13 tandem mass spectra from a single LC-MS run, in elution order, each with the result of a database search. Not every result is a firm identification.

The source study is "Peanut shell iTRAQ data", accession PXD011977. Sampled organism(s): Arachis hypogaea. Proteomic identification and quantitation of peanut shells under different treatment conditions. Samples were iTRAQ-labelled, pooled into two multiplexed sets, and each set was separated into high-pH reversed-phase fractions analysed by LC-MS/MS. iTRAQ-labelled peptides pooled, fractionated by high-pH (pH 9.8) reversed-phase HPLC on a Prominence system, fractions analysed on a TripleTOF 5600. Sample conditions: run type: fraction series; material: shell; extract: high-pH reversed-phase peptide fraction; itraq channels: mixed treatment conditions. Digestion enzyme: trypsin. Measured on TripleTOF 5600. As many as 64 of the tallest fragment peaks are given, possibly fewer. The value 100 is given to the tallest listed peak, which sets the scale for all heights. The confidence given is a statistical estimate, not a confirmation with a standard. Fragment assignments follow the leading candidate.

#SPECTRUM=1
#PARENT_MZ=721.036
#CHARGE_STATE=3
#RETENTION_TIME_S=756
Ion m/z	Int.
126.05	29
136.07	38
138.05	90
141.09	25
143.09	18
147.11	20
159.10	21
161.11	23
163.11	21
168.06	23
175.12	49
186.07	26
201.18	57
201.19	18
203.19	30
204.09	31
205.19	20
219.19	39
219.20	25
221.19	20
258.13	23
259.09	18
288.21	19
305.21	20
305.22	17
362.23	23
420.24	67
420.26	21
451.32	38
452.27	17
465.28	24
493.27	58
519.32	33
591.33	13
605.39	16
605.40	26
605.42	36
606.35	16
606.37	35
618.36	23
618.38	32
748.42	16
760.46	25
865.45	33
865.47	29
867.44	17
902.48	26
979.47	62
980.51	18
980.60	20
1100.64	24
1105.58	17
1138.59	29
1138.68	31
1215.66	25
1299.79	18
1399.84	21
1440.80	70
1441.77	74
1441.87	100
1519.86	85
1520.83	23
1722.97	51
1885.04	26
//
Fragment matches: 136.07: immonium Y, 362.23: b1, 451.32: y1, 465.28: a2, 493.27: b2, 591.33: y8(2+), 605.39: y3, 606.35: b3, 865.45: b6, 865.47: y5-NH3, 979.47: b7
Best hit: [+304.2054]-GMIGSDNPTTNYPGK[+304.2054] via the M+1 peak (confidence 98%)

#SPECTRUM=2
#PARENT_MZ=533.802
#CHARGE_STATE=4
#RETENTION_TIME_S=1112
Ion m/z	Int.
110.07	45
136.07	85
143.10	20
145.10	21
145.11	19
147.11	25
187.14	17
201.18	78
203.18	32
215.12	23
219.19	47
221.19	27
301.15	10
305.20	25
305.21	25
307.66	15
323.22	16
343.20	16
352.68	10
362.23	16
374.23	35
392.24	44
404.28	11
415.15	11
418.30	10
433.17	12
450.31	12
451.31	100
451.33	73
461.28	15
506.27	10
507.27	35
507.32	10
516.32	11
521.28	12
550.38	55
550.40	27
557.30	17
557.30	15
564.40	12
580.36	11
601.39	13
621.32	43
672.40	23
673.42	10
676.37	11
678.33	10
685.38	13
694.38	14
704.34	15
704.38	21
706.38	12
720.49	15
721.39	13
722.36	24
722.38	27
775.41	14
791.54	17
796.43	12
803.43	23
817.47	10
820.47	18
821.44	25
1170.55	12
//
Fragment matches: 136.07: immonium Y, 392.24: b1, 451.33: y1, 507.27: b2, 550.38: y2, 621.32: b3, 704.34: b4-H2O, 720.49: y4, 722.36: b4, 791.54: y5, 803.43: b5-H2O, 821.44: b5
Best hit: [+304.2054]-SN[+0.9840]NTVYNATAAGIVK[+304.2054] (confidence 90%) / [+304.2054]-SNN[+0.9840]TVYNATAAGIVK[+304.2054] (confidence 10%)

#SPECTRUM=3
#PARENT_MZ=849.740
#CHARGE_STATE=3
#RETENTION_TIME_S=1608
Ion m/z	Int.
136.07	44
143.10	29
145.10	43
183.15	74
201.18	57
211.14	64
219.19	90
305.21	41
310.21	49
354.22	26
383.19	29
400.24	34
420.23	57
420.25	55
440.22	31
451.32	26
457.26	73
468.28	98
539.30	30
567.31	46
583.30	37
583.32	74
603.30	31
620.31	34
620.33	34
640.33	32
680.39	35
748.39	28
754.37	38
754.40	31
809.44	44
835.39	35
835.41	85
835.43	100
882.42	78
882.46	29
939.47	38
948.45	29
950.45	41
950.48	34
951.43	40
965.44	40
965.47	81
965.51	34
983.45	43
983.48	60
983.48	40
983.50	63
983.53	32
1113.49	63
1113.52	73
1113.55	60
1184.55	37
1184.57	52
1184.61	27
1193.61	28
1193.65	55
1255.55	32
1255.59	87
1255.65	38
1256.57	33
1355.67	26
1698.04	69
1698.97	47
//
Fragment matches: 136.07: immonium Y, 310.21: int. PLV, 440.22: y4-NH3, 457.26: y4, 468.28: b1, 583.30: b2, 603.30: y5-NH3, 620.31: y5, 640.33: b3, 748.39: y6, 754.37: b4, 835.41: y7, 882.42: b5, 950.45: y8, 965.47: b6-H2O, 983.48: b6, 1113.49: y9, 1184.55: y10, 1193.61: b8, 1255.55: y11
Best hit: [+304.2054]-YN[+0.9840]GNQTPLVAAYDSQYGPQR (confidence 99%)
Source protein: Cupin type-1 domain-containing protein (Ahy_B02g058604, A0A445AEY9)
Protein positions: 597-616

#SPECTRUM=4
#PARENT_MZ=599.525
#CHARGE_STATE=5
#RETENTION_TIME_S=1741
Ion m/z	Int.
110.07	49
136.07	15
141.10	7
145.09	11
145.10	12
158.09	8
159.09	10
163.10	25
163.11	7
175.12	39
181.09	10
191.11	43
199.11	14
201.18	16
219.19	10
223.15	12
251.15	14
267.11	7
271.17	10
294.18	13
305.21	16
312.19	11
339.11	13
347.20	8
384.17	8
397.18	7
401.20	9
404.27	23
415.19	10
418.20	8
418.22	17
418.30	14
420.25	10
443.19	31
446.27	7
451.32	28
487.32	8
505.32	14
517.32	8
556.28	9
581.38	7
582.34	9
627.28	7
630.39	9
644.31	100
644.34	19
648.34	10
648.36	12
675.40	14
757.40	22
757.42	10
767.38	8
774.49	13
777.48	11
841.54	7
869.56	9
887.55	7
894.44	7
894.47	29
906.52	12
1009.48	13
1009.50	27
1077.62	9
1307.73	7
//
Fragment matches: 110.07: immonium H, 158.09: y1-NH3, 175.12: y1, 305.21: cleaved tag, 347.20: y3, 404.27: b1, 446.27: y4, 487.32: b2-H2O, 505.32: b2, 517.32: y5, 630.39: y6, 906.52: y8, 1077.62: b8, 1307.73: b10-H2O
Best hit: [+304.2054]-VTPPGLHAFTPATSPGNHEFIAVATR via the M+1 peak (confidence 75%) / [+304.2054]-VTPPGLHAFTPATSPGN[+0.9840]HEFIAVATR (confidence 10%)
Source protein: Dipeptidylpeptidase IV N-terminal domain-containing protein (Ahy_A07g033768, A0A445CA43)
Protein positions: 302-327

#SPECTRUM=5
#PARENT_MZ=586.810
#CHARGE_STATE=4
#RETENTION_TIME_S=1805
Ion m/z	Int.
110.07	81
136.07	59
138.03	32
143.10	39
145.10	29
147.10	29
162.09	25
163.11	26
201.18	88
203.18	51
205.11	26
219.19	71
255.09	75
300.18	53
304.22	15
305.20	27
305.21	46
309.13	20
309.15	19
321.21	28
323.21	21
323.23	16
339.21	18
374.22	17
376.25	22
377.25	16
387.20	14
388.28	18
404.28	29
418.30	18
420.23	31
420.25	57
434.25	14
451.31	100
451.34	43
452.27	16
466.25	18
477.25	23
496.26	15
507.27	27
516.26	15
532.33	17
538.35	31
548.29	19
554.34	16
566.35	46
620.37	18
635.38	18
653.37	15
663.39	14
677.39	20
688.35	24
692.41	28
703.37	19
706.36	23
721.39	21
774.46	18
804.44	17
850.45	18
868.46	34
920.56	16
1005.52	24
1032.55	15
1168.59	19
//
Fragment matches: 110.07: immonium H, 136.07: immonium Y, 305.21: cleaved tag, 420.23: b1, 451.31: y1, 507.27: b2, 566.35: y2, 663.39: y3, 721.39: b4, 850.45: b5-H2O, 868.46: b5, 1005.52: b6, 1168.59: b7
Best hit: [+304.2054]-N[+0.9840]SLTFHYIGLDDPDK[+304.2054] (confidence 99%)

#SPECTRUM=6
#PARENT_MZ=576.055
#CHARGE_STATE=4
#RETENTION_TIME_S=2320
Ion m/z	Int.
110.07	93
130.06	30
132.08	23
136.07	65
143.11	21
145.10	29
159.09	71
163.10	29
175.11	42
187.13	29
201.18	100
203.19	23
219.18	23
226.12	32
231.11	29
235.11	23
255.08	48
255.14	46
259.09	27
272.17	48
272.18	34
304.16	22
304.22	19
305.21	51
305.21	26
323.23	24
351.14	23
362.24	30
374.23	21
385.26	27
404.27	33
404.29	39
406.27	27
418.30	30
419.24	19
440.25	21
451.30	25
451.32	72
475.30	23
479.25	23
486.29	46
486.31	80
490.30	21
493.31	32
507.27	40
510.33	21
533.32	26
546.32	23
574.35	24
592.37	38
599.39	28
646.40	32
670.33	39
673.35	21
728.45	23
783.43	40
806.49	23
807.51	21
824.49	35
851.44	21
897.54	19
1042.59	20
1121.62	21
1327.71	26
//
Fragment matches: 110.07: immonium H, 159.09: immonium W, 226.12: int. PGA, 255.14: y2-NH3, 385.26: y3, 406.27: b1, 440.25: int. PGAIT, 486.31: y4, 574.35: b3-H2O, 599.39: y5, 673.35: b9(2+), 806.49: b5, 824.49: y8, 851.44: b13(2+), 1121.62: b7, 1327.71: b9-H2O
Best hit: [+304.2054]-TSVLTWEHSMPGAITIPR via the M+1 peak (confidence 85%)
Source protein: Amine oxidase (Ahy_A01g000871, A0A445ELD2)
Protein positions: 74-91

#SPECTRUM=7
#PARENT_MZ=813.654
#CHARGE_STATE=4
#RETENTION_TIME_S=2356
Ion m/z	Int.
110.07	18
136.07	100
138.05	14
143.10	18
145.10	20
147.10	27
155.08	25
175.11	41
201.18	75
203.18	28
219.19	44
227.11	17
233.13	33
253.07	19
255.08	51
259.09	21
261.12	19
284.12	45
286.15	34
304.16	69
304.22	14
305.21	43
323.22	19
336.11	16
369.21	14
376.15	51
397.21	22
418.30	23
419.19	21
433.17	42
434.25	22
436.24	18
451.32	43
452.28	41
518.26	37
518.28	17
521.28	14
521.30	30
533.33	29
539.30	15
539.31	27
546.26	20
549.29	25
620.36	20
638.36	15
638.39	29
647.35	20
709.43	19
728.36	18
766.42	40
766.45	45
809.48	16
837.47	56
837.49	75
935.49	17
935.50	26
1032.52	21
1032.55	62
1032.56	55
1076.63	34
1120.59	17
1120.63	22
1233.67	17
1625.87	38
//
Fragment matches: 284.12: int. PGE, 376.15: int. PYN[+0.9840], 433.17: int. PYN[+0.9840]G, 451.32: y1, 452.28: b1, 521.30: b2-H2O, 539.31: b2, 546.26: int. PYN[+0.9840]GI, 638.39: b3, 728.36: y9-H2O(2+), 766.45: b4, 809.48: a5, 837.47: b5, 935.50: y5, 1032.55: y6, 1120.59: b8, 1233.67: b9
Best hit: [+304.2054]-FSVQAPGEIPYN[+0.9840]GIYYDPPEEEK[+304.2054] (confidence 70%) / [+304.2054]-FSVQAPGEIPYNGIYYDPPEEEK[+304.2054] via the M+1 peak (confidence 20%)

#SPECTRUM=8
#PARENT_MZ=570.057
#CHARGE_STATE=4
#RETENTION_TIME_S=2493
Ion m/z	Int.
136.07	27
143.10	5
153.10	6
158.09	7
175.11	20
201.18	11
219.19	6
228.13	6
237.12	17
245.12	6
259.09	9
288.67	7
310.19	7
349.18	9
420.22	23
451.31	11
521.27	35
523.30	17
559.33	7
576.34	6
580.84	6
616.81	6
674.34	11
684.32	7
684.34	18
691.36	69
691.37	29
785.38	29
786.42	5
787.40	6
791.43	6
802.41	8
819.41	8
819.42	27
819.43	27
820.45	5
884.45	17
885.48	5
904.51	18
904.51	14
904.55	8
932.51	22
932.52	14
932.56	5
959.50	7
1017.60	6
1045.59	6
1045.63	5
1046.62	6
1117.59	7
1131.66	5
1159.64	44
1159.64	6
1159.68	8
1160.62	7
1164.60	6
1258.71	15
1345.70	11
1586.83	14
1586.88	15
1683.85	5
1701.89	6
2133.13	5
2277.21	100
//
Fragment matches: none made
Best hit: none found

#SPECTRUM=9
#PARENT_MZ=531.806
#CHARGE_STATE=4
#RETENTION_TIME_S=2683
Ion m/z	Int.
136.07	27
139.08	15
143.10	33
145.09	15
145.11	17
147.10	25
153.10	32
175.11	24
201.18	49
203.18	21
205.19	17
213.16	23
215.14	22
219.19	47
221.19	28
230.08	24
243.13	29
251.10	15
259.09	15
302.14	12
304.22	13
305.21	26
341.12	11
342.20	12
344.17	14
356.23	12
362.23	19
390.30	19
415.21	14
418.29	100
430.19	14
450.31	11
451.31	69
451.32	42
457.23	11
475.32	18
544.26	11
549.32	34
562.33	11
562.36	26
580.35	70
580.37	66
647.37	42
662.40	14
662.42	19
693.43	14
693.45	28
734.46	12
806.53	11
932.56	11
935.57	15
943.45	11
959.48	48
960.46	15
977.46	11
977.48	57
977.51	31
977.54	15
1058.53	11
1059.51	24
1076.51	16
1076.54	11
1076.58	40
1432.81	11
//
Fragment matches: 305.21: cleaved tag, 342.20: int. VLE, 390.30: a1, 418.29: b1, 451.32: y1, 457.23: int. DVLE, 562.36: y2-H2O, 580.35: y2, 647.37: b3, 693.45: y3, 806.53: y4, 935.57: y5, 959.48: b6-H2O, 960.46: b6-NH3, 977.48: b6, 1058.53: b7-H2O, 1059.51: b7-NH3, 1076.54: b7
Best hit: [+304.2054]-LNN[+0.9840]QSDVLELLEK[+304.2054] (confidence 65%) / [+304.2054]-LN[+0.9840]NQSDVLELLEK[+304.2054] (confidence 35%)
Source protein: Ankyrin repeat domain-containing protein 2B (Ahy_A05g021723, A0A445CY91)
Protein positions: 329-341

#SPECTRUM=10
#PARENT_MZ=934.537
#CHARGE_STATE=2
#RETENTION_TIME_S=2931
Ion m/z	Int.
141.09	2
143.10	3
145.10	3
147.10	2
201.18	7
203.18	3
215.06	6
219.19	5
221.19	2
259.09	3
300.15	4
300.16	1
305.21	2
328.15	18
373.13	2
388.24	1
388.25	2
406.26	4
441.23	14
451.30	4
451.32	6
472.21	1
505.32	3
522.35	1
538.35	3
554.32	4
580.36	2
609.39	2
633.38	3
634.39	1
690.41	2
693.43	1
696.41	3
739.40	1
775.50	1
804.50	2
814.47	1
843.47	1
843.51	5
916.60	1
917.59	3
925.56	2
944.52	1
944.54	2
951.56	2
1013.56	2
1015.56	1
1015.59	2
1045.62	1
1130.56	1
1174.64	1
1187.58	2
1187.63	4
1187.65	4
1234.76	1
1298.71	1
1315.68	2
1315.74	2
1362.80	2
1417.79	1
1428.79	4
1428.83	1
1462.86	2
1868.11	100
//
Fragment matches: 406.26: b1, 451.32: y1, 505.32: b2, 580.36: y2, 633.38: b3, 690.41: b4, 925.56: parent-NH3(2+), 1045.62: b7, 1174.64: b8, 1362.80: y9
Best hit: [+304.2054]-TVQGLIEELEK[+304.2054] via the M+1 peak (confidence 35%)

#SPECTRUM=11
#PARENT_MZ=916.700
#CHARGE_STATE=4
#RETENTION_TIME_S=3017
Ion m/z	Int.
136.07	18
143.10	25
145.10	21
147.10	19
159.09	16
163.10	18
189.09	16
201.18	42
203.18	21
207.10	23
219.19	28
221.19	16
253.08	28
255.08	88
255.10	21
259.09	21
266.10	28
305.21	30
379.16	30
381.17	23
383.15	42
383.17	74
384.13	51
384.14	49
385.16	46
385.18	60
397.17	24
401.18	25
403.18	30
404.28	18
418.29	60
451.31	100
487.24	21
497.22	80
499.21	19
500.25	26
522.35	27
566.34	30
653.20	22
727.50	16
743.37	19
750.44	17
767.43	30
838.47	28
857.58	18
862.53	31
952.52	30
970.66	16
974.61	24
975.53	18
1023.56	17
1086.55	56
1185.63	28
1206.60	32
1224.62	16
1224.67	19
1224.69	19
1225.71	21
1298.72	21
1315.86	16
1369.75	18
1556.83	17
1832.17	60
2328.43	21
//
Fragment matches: 451.31: y1, 487.24: b6(2+), 522.35: y2, 743.37: b4, 767.43: y4, 838.47: y5, 1086.55: b7, 1185.63: b8, 1298.72: b9, 1369.75: b10
Best hit: [+304.2054]-EN[+0.9840]GHMVIVIAEGAGQDLLTEENAQAMNAK[+304.2054] via the M+1 peak (confidence 40%) / [+304.2054]-EN[+0.9840]GHMVIVIAEGAGQDLLTEEN[+0.9840]AQAMNAK[+304.2054] (confidence 30%) / [+304.2054]-EN[+0.9840]GHMVIVIAEGAGQ[+0.9840]DLLTEENAQAMNAK[+304.2054] (confidence 10%) / [+304.2054]-EN[+0.9840]GHMVIVIAEGAGQDLLTEENAQ[+0.9840]AMNAK[+304.2054] (confidence 5%)
Source protein: ATP-dependent 6-phosphofructokinase (PFK, A0A445BU22)
Protein positions: 308-336

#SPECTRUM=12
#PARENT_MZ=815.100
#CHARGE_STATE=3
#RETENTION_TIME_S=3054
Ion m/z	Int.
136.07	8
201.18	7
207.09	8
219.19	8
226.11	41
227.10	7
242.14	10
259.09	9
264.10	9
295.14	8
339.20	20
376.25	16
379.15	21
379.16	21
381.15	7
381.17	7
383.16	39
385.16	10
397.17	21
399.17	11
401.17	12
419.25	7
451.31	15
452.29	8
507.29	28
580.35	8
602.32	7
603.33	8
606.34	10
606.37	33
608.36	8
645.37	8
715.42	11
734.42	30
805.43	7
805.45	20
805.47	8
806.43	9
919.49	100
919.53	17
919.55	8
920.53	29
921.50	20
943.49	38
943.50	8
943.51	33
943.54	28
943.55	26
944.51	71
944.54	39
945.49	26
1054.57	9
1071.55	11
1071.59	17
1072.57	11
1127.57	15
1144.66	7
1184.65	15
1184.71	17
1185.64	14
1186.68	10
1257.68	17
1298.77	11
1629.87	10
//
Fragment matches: 339.20: int. PQI, 376.25: b1, 452.29: int. PQIL, 507.29: b2, 602.32: y5, 603.33: y5 isotope, 606.37: b3, 715.42: y6, 734.42: b4, 805.45: b5, 919.49: b6, 943.50: y8, 1127.57: b8-NH3, 1185.64: y10, 1257.68: b9
Best hit: [+304.2054]-AMVQANPQILQ[+0.9840]PMLQELGR via the M+1 peak (confidence 70%) / [+304.2054]-AMVQANPQ[+0.9840]ILQPMLQELGR via the M+1 peak (confidence 20%)
Source protein: DNA repair protein RAD23 (Ahy_A04g017094, A0A445D9W3)
Protein positions: 452-470

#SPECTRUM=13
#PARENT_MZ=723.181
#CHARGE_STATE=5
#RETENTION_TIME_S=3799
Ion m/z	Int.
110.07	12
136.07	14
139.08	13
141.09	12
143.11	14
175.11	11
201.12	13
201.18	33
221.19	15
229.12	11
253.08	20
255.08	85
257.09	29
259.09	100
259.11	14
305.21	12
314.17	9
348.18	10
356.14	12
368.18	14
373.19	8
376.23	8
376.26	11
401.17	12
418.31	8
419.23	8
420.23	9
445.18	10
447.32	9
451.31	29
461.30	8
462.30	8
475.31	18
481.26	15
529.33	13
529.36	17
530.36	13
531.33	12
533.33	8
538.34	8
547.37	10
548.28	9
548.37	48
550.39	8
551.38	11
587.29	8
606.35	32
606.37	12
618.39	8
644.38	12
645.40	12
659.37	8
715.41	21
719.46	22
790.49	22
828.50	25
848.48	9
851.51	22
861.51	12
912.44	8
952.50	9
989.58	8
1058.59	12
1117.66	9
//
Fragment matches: 305.21: cleaved tag, 447.32: a2, 475.31: b2, 530.36: y2-H2O, 531.33: y2-NH3, 548.37: y2, 606.35: b3, 719.46: b4, 790.49: b5, 861.51: b6, 952.50: y6, 989.58: b7, 1058.59: b8-H2O
Best hit: [+304.2054]-AVMLAAQSIQLGLNDVVVAGGMESMSN[+0.9840]APK[+304.2054] via the M+1 peak (confidence 45%) / [+304.2054]-AVMLAAQSIQLGLN[+0.9840]DVVVAGGMESMSN[+0.9840]APK[+304.2054] (confidence 20%) / [+304.2054]-AVMLAAQSIQLGLN[+0.9840]DVVVAGGMESMSNAPK[+304.2054] via the M+1 peak (confidence 5%)